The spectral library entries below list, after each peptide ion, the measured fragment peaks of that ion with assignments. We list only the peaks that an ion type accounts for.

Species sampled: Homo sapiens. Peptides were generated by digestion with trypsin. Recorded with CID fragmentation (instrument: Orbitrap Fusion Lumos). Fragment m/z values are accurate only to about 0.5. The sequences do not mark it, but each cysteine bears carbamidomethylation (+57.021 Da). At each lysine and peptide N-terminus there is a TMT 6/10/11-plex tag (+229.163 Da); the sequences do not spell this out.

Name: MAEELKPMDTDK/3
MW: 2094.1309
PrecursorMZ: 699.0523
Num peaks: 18
361.2 7 b1
376.3 45 y1
377.2 5 y1 M+1
561.3 13 b3
580.9 100 b6++
592.4 47 y3
629.6 6 b7++
646.7 12 y7++
690.3 26 b4
752.5 98 b9++
768.0 16 y9++
803.3 20 b5 or b10++
860.5 68 b11++
868.0 17 y11++
935.5 60 y6
936.6 6 y6 M+1
1160.8 6 b6
1239.8 12 b7-H2O
Estimated confidence: very strong